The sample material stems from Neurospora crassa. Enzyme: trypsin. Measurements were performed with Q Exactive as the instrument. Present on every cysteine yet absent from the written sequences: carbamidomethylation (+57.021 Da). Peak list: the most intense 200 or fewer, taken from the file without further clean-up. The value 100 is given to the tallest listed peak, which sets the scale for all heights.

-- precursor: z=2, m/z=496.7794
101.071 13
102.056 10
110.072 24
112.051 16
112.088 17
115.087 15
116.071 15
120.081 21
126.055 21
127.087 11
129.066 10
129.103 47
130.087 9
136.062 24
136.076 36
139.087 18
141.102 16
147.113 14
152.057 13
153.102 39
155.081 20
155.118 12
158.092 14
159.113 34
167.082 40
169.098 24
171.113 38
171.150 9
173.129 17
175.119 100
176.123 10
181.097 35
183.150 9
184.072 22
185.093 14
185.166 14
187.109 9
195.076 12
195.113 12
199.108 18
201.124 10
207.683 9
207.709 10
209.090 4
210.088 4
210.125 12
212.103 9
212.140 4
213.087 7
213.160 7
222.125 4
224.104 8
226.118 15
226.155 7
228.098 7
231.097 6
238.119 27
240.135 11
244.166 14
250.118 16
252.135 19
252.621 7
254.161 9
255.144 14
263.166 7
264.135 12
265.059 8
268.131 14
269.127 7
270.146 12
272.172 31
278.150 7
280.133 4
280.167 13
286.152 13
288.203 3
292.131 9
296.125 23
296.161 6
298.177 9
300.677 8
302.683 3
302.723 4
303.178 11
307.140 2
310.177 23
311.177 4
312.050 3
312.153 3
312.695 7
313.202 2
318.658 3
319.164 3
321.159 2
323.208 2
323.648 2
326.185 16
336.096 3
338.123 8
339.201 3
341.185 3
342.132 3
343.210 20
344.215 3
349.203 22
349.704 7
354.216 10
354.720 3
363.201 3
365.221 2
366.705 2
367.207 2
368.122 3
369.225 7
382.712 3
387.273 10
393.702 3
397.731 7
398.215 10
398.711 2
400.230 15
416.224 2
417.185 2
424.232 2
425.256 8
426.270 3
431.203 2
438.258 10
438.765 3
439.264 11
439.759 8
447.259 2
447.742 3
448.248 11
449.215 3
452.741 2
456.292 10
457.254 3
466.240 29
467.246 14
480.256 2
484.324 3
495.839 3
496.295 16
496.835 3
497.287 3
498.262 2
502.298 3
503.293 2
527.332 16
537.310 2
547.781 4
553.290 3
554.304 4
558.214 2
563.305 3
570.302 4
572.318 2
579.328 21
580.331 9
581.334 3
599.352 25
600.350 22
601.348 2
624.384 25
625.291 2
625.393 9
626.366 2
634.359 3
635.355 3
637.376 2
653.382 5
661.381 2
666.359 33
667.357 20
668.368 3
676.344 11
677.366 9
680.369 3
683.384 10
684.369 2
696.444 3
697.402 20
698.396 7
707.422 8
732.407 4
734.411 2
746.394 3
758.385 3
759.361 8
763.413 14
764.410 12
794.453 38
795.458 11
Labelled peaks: y1 175.119; y2 303.178; y4 503.293; y5++ 300.677; y6 697.402; y6++ 349.203; y7 794.453; y7++ 397.731; b2 199.108; b3 296.161; y1-NH3 158.092; y2-NH3 286.152; y6-NH3 680.369; b2-H2O 181.097; b3-H2O 278.150; a2 171.113; imm Q 101.071; imm R-NH3 112.088; y1 iso1 176.123; y6++ iso1 349.704; y7 iso1 795.458
Best candidate: TPPPPTVQR
How sure: 98%
Other candidates: -
Mods: none; Chemical formula: C44H73N13O13; Backbone bonds with an ion: 6 of 8; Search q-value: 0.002; Taxon: Neurospora crassa; Observed mass: 991.544 Da; Residues the ladder does not order: T1-P2, T6-V7